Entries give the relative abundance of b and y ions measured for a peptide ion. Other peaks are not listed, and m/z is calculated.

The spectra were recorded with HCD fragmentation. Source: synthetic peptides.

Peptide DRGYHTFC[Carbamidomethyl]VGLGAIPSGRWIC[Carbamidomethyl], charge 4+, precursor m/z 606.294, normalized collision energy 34
179.048 (0.392) y1
272.135 (0.007) b2
292.133 (0.056) y2
315.143 (0.010) b5(2+)
365.667 (0.043) b6(2+)
398.510 (0.018) b10(3+)
436.205 (0.005) b11(3+)
438.213 (1.000) y7(2+)
455.212 (0.019) b12(3+)
492.220 (0.045) b4
494.755 (0.014) y8(2+)
519.217 (0.356) b8(2+)
530.274 (0.010) y9(2+)
558.785 (0.004) y10(2+)
568.751 (0.216) b9(2+)
597.261 (0.862) b10(2+)
629.279 (0.069) b5
634.313 (0.020) y4
644.319 (0.006) y17(3+)
653.803 (0.229) b11(2+)
682.314 (0.998) b12(2+)
691.334 (0.102) y5
717.833 (0.368) b13(2+)
730.327 (0.032) b6
774.375 (0.018) b14(2+)
778.366 (0.251) y6
875.419 (0.767) y7
988.503 (0.006) y8
1037.426 (0.012) b8
1136.494 (0.009) b9
1193.516 (0.013) b10

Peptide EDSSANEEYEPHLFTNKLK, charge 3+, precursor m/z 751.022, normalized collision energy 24
147.113 (0.089) y1
245.077 (0.289) b2
260.197 (0.046) y2
332.109 (0.082) b3
419.141 (0.037) b4
490.178 (0.053) b5
500.801 (0.047) y8(2+)
549.327 (0.399) y9(2+)
603.382 (0.040) y5
604.221 (0.032) b6
613.848 (0.204) y10(2+)
695.380 (0.447) y11(2+)
759.901 (0.574) y12(2+)
824.422 (0.599) y13(2+)
881.444 (1.000) y14(2+)
916.963 (0.561) y15(2+)
960.479 (0.315) y16(2+)
1003.995 (0.406) y17(2+)
1061.508 (0.057) y18(2+)
1097.647 (0.162) y9
1226.689 (0.027) y10
1389.753 (0.024) y11

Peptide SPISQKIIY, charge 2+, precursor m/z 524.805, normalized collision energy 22
182.081 (0.986) y1
185.092 (0.175) b2
295.165 (0.319) y2
298.176 (0.175) b3
321.184 (0.012) b6(2+)
377.727 (0.234) b7(2+)
385.208 (0.133) b4
432.763 (0.076) y7(2+)
434.269 (0.673) b8(2+)
481.289 (0.259) y8(2+)
513.267 (0.052) b5
536.344 (0.067) y4
641.362 (0.130) b6
664.403 (0.153) y5
751.435 (0.452) y6
754.446 (0.784) b7
864.519 (0.222) y7
867.530 (1.000) b8

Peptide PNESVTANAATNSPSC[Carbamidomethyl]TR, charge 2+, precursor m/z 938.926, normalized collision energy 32
175.119 (0.076) y1
212.103 (0.477) b2
276.167 (0.049) y2
341.146 (0.689) b3
428.178 (0.368) b4
527.246 (0.109) b5
620.282 (0.400) y5
628.294 (0.061) b6
699.331 (0.065) b7
707.314 (0.224) y6
813.374 (0.080) b8
821.357 (0.187) y7
884.411 (0.061) b9
922.405 (0.488) y8
993.442 (0.494) y9
1064.479 (0.469) y10
1178.522 (0.637) y11
1249.559 (0.582) y12
1350.607 (1.000) y13
1449.675 (0.195) y14
1536.707 (0.181) y15
1665.750 (0.077) y16

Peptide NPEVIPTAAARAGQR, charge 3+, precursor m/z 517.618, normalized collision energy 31
175.119 (0.036) y1
212.103 (0.078) b2
341.146 (0.059) b3
365.209 (0.004) y7(2+)
400.728 (0.009) y8(2+)
431.236 (0.007) y4
440.214 (0.043) b4
451.252 (0.026) y9(2+)
499.778 (1.000) y10(2+)
553.298 (0.006) b5
556.320 (0.407) y11(2+)
605.854 (0.427) y12(2+)
658.374 (0.004) y6
670.376 (0.242) y13(2+)
718.902 (0.013) y14(2+)
964.510 (0.010) b10
998.549 (0.005) y10